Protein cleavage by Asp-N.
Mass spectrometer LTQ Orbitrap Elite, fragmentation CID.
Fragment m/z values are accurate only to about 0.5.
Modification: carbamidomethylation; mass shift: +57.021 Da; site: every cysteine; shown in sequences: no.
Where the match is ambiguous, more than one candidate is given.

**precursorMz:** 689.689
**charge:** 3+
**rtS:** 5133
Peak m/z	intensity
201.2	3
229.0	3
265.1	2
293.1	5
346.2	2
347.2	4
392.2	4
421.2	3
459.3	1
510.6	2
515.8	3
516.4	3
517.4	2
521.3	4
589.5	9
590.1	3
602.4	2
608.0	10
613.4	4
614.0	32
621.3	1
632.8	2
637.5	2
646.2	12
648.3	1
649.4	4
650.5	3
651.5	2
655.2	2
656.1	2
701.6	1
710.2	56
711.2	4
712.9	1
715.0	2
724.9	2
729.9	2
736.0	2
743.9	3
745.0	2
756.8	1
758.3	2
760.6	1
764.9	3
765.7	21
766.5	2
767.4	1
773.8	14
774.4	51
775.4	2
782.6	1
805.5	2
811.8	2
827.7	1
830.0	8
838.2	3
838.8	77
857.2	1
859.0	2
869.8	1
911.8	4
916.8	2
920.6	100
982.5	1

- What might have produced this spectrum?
  DLYEQGALFNGQDVTKIR (prob. 99%)

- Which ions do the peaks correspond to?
  838.8 y15^2+, 710.2 y13^2+, 774.4 y14^2+, 614.0 y16^3+, 646.2 y11^2+, 608.0 y16-18^3+ or y16-17^3+, 589.5 y10^2+, 392.2 b3, 521.3 b4, 649.4 b5, 229.0 b2, 201.2 a2, 515.8 y9^2+

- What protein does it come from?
  Hexokinase-1 (hxk1, Q09756), residues 320 to 337.

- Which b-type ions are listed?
  b2, b3, b4 and b5.